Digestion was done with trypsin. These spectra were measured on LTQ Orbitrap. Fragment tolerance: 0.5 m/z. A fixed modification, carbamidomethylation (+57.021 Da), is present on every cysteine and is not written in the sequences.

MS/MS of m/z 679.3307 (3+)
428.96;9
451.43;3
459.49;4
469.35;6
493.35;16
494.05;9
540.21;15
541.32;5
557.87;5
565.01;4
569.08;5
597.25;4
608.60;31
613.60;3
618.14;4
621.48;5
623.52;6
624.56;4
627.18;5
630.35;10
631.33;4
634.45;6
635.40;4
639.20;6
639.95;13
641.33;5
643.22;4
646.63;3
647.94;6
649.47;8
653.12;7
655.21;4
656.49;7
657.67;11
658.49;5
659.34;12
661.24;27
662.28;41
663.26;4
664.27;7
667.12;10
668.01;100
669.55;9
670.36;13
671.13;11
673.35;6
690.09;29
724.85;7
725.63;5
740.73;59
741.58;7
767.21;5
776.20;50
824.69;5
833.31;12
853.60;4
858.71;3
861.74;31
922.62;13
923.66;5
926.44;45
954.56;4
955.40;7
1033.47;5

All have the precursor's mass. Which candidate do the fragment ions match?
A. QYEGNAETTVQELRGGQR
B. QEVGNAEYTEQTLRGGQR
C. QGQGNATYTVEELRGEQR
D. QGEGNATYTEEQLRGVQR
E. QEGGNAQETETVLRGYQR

Answer: D
b and y ions matched in the spectrum: 2 for A, 2 for B, 10 for C, 14 for D and 5 for E.

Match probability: 99%
Annotated peaks: {"y12++": 740.73, "y13++": 776.20, "y16++": 926.44, "y15++": 861.74, "y10++": 608.60, "y11++": 690.09, "y8++": 493.35, "b6-NH3+": 540.21, "b17-H2O++ or b9+": 922.62, "y14++": 833.31, "a7+": 630.35, "y7++": 428.96, "y12+++": 494.05, "y9++": 557.87, "b6-NH3+ iso1": 541.32, "y17++": 954.56}